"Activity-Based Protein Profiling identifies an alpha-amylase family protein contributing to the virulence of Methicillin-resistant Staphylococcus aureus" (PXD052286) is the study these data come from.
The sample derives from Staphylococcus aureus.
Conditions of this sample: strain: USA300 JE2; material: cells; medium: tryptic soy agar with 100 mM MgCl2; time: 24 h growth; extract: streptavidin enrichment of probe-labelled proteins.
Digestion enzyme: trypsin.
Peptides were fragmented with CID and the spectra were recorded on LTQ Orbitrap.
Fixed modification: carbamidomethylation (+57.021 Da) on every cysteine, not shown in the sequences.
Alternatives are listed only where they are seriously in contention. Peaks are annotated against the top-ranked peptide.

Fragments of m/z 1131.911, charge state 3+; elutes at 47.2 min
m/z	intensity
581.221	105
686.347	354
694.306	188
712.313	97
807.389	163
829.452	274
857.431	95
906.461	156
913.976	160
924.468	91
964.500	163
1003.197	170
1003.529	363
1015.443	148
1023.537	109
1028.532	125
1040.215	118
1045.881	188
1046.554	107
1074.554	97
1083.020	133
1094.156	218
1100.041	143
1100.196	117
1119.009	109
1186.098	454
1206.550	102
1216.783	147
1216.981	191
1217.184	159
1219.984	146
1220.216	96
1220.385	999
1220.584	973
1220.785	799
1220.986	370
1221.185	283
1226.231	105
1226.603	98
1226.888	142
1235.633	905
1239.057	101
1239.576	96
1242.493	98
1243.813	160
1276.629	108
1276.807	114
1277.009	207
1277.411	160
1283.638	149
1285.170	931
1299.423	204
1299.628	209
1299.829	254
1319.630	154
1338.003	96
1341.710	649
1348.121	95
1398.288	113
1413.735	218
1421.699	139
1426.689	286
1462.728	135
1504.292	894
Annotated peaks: 581.221 -> b5-H2O, 694.306 -> b6-H2O, 712.313 -> b6, 807.389 -> b7-H2O, 829.452 -> y8, 857.431 -> y16 2+, 906.461 -> b8-H2O, 913.976 -> y17 2+, 924.468 -> b8, 964.500 -> y18 2+, 1003.197 -> y28 3+, 1003.529 -> y28 3+ iso1, 1023.537 -> b9, 1028.532 -> y19 2+, 1045.881 -> y29 3+, 1074.554 -> y11, 1186.098 -> y22 2+, 1235.633 -> y23 2+, 1285.170 -> y24 2+, 1341.710 -> y25 2+, 1413.735 -> y14, 1504.292 -> y28 2+
Interpretation: EEQPDLLVVDSIQTIYHPEISSAPGSVSQVR, 0.90
Modifications: none
Chemical formula: C148H237N39O52
Monoisotopic mass: 3392.7100 Da
Backbone bonds with an ion: 13 of 30
Order taken from the database: P4-L6, D10-I12, Y16-H17, P18-I20, S21-A23, P24-R31